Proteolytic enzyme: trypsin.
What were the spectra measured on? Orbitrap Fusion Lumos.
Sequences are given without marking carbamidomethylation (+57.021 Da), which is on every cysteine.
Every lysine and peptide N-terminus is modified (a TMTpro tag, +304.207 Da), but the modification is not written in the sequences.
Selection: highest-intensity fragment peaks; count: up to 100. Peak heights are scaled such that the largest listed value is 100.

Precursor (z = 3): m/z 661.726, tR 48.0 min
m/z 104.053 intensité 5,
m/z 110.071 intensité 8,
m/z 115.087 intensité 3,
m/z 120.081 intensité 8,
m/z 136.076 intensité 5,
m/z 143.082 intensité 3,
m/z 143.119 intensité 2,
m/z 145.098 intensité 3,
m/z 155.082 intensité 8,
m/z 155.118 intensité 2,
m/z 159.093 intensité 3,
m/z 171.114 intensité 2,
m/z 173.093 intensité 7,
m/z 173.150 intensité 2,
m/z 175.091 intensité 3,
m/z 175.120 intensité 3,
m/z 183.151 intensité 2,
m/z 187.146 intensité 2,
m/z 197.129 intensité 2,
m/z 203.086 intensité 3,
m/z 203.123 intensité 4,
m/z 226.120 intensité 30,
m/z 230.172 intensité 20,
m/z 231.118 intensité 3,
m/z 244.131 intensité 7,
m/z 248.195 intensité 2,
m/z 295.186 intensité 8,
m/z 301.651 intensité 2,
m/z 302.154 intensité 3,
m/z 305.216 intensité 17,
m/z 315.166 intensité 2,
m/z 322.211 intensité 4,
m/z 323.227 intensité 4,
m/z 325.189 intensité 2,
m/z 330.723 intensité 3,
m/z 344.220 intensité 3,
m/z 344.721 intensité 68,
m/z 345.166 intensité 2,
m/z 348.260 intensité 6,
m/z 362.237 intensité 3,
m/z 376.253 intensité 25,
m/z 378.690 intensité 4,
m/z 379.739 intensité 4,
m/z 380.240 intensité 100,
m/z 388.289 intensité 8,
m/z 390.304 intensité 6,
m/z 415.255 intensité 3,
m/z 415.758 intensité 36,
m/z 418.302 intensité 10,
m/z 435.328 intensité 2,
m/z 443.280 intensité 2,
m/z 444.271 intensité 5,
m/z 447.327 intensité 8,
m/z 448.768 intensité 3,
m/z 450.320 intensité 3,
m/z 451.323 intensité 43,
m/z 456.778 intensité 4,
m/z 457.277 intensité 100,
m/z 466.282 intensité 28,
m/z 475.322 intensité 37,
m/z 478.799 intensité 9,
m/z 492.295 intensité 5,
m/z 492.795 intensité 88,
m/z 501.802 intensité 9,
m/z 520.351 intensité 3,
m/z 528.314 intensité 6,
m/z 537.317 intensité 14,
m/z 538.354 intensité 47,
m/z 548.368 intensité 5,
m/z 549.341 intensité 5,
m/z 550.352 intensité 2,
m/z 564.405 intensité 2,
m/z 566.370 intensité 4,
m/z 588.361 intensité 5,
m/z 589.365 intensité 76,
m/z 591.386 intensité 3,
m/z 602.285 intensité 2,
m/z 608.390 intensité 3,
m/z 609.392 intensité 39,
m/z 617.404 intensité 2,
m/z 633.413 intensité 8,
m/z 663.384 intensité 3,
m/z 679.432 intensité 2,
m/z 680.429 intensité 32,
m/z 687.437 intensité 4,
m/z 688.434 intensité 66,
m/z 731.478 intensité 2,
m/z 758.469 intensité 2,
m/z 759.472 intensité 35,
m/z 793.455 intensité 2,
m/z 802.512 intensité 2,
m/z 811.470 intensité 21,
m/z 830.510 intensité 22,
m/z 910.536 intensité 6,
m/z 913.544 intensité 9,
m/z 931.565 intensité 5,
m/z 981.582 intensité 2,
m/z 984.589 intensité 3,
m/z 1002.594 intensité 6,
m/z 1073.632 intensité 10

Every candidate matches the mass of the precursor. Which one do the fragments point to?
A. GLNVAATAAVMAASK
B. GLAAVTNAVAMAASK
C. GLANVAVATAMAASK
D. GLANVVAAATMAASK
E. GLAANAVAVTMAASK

Option A, GLNVAATAAVMAASK.

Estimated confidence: confident, 99%
Matched peaks:
- immonium M, 104.053
- int(AAT-H2O), 226.120
- int(AAT), 244.131
- int(AVM), 302.154
- tag ion, 305.216
- int(AATA), 315.166
- b1, 362.237
- a2, 447.327
- y1, 451.323
- b2, 475.322
- y2, 538.354
- b3, 589.365
- y3-H2O, 591.386
- y3, 609.392
- y4, 680.429
- b4, 688.434
- a5, 731.478
- b5, 759.472
- y5-H2O, 793.455
- a6, 802.512
- y5, 811.470
- b6, 830.510
- y6, 910.536
- b7-H2O, 913.544
- b7, 931.565
- y7, 981.582
- b8-H2O, 984.589
- b8, 1002.594
- b9, 1073.632